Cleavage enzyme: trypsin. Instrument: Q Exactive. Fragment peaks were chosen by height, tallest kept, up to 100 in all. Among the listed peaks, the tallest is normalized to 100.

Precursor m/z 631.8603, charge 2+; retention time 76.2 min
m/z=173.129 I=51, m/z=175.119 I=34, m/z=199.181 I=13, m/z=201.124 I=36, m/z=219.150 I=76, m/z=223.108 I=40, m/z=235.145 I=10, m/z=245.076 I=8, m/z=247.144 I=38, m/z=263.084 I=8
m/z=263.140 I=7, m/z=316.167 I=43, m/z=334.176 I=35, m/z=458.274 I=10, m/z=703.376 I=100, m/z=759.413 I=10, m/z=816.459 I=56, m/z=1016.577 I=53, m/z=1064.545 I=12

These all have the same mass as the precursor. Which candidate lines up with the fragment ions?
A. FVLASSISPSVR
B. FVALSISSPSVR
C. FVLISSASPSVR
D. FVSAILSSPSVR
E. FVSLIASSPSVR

E, which is FVSLIASSPSVR. The matched b and y ions number 4 for A, 4 for B, 5 for C, 5 for D and 7 for E.

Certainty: very high
Fragment annotation: 175.119 y1 | 458.274 y4 | 703.376 y7 | 816.459 y8 | 1016.577 y10 | 247.144 b2 | 334.176 b3 | 316.167 b3-H2O | 219.150 a2 | 173.129 internal SL-CO | 201.124 internal SL